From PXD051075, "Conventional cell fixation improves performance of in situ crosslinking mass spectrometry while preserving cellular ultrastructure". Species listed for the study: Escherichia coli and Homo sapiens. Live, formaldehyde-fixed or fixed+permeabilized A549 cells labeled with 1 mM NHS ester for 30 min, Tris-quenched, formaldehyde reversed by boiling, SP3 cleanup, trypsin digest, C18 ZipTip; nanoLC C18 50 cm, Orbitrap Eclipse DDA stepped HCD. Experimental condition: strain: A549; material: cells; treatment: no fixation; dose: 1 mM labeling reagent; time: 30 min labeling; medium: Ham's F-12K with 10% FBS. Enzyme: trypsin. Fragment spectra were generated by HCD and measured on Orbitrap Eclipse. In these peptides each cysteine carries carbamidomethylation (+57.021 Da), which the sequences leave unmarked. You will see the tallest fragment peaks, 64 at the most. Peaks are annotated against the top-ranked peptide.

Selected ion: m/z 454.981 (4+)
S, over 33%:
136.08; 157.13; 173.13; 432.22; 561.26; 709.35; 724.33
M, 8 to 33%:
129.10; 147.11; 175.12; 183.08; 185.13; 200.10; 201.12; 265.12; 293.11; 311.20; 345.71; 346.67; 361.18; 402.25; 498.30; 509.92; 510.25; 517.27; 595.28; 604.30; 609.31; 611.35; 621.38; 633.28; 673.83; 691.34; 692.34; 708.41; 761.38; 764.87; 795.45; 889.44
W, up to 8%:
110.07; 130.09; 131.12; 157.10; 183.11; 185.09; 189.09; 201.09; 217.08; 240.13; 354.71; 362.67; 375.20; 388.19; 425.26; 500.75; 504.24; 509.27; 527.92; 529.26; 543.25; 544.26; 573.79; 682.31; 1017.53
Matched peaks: 173.13: a2, 709.35: y12++, 175.12: y1, 201.12: b2, 609.31: y10++, 889.44: y7, 633.28: y5, 761.38: y6, 673.83: y11++, 764.87: y13-NH3++, 504.24: y4, 183.11: b2-H2O, 509.27: y8++, 573.79: y9++, 375.20: y3, 1017.53: y8
Call: SLAQAEAEKQKEEAER [99%]
Chemical formula: C74H125N23O30; Share of listed intensity explained: 26%; Bonds covered: 12 of 15; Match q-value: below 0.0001; Residues whose order the peaks leave open: S1-L2, A3-Q4, A14-E15
Likely co-fragmented peptide: ALYEAGER (2+, m/z 454.73): 185.13: b2, 361.18: y3, 432.22: y4, 561.26: y5, 724.33: y6